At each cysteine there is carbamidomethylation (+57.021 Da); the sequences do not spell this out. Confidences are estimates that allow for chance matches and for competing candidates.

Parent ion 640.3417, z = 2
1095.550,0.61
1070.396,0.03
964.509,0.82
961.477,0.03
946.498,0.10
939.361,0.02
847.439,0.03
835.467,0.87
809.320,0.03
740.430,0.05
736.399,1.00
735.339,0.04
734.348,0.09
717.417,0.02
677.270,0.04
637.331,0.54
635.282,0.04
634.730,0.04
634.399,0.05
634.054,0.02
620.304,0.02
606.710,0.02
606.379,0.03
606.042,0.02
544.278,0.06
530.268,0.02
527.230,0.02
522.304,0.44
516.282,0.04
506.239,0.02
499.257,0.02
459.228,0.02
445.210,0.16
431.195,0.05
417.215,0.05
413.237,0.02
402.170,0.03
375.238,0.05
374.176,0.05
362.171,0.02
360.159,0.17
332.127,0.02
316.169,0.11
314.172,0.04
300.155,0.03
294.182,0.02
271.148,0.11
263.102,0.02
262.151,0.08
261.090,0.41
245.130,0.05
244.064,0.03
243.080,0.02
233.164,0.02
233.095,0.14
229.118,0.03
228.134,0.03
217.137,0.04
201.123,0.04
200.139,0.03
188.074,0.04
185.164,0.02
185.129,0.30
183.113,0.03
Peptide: ALMQ[Deamidated]VVDFLSR
How sure: confident, 99%
Next best: none
PTMs: deamidation on Q4
Formula: C57H94N14O17S
Calculated mass: 1278.6642 Da
Bonds covered: 8 of 10
From protein: NIF3-like protein 1 (NIF3L1, Q9GZT8)
Residues: 217-227
Taxon: Homo sapiens
Neutral mass: 1278.669 Da
Peak labels: 262.151 (y2), 375.238 (y3), 522.304 (y4), 637.331 (y5), 736.399 (y6), 835.467 (y7), 964.509 (y8), 1095.550 (y9), 185.129 (b2), 316.169 (b3), 445.210 (b4), 544.278 (b5), 620.304 (y5-NH3), 946.498 (y8-H2O), 417.215 (a4), 516.282 (a5), 183.113 (int LS-H2O), 201.123 (int LS), 217.137 (int LM-CO), 229.118 (int Q[Deamidated]V), 233.095 (int MQ[Deamidated]-CO), 245.130 (int LM), 261.090 (int MQ[Deamidated]), 263.102 (int DF), 314.172 (int VVD), 360.159 (int MQ[Deamidated]V), 362.171 (int VDF), 374.176 (int LMQ[Deamidated]), 459.228 (int MQ[Deamidated]VV)

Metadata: Sample organism: Homo sapiens. Sample details: run type: fraction series; material: cell lysate tryptic digest; method: 2D SCX-RP UHPLC-MS/MS, long gradients; fraction: SCX 20 mM salt step. The protease here was trypsin. The fragments were produced by HCD.